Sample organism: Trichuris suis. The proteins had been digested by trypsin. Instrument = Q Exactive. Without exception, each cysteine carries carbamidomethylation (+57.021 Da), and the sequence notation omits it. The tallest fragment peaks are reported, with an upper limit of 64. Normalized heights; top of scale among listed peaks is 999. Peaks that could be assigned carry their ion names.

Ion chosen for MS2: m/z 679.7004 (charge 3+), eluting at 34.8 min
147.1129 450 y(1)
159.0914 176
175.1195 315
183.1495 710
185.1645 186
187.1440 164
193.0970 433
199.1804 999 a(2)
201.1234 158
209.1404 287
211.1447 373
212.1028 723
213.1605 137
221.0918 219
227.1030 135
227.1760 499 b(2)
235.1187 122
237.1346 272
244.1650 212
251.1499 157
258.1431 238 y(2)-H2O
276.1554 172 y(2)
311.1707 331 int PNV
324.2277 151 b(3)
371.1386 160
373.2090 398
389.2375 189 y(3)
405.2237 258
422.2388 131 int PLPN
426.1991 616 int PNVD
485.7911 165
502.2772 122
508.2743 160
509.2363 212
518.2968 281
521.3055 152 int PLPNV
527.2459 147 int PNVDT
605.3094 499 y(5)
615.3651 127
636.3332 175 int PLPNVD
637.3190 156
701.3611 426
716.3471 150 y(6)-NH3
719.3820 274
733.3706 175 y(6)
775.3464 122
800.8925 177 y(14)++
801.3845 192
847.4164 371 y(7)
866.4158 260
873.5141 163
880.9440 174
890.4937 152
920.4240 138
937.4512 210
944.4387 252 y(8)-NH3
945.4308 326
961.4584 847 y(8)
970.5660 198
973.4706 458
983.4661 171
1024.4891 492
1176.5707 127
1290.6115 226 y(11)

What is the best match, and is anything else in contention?
ILPLPNVDTINNQSELEK (confidence 99%)